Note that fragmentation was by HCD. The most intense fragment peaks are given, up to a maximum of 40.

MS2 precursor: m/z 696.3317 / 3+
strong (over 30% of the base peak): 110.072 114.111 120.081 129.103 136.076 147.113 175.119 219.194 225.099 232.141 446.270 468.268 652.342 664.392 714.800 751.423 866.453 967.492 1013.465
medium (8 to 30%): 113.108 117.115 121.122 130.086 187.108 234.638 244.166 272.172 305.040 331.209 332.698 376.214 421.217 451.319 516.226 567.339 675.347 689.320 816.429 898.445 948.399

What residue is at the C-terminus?
Arginine [R].

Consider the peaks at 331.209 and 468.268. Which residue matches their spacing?
Here the gap is 137.059, a match for histidine (H) with its residue mass of 137.059.

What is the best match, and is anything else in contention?
HSLSYTSGDTATDSPVHVGR 99%

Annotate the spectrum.
175.119	y1
232.141	y2
331.209	y3
468.268	y4
234.638	y4 2+
567.339	y5
664.392	y6
332.698	y6 2+
751.423	y7
376.214	y7 2+
866.453	y8
967.492	y9
225.099	b2
689.320	b6
948.399	b9
516.226	b10-H2O 2+
421.217	internal SPVH
110.072	Imm-H
136.076	Imm-Y

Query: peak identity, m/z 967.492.
It is y9 at m/z 967.492: the last 9 residues (TDSPVHVGR), charge 1+.

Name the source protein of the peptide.
Bridge-like lipid transfer protein family member 1 (BLTP1, Q2LD37), residues 2260 to 2279.

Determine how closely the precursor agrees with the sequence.
Against the calculated m/z of 696.3311, the error is +0.8 ppm.

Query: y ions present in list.
y1, y2, y3, y4, y5, y6, y7, y8 and y9.